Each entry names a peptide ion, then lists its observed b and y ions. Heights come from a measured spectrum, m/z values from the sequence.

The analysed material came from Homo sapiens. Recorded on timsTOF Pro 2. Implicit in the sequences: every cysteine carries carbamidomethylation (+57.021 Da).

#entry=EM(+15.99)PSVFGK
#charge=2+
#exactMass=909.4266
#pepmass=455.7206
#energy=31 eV
peak | Peak m/z | int | assignment
----- | ----- | ----- | -----
1 | 277.085 | 392 | b2
2 | 351.203 | 842 | y3
3 | 450.271 | 783 | y4
4 | 537.303 | 999 | y5
5 | 634.356 | 705 | y6
6 | 781.391 | 500 | y7

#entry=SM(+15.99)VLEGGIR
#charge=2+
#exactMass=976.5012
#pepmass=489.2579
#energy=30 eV
peak | Peak m/z | int | assignment
----- | ----- | ----- | -----
1 | 235.075 | 210 | b2
2 | 334.143 | 345 | b3
3 | 345.224 | 438 | y3
4 | 402.246 | 339 | y4
5 | 531.289 | 538 | y5
6 | 644.373 | 999 | y6
7 | 690.313 | 269 | b7
8 | 743.441 | 707 | y7

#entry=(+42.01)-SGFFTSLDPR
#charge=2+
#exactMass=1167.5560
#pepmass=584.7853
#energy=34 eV
peak | Peak m/z | int | assignment
----- | ----- | ----- | -----
1 | 272.172 | 999 | y2
2 | 334.140 | 325 | b3
3 | 481.208 | 367 | b4
4 | 500.283 | 238 | y4
5 | 587.315 | 229 | y5
6 | 688.362 | 664 | y6
7 | 782.372 | 174 | b7
8 | 835.431 | 344 | y7
9 | 1039.521 | 266 | y9

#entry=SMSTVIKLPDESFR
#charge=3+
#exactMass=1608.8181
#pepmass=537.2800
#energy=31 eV
peak | Peak m/z | int | assignment
----- | ----- | ----- | -----
1 | 205.113 | 83 | y3²⁺
2 | 409.219 | 555 | y3
3 | 538.262 | 305 | y4
4 | 552.806 | 629 | y9²⁺
5 | 653.289 | 759 | y5
6 | 696.380 | 999 | y12²⁺
7 | 750.342 | 620 | y6
8 | 863.426 | 583 | y7
9 | 991.521 | 980 | y8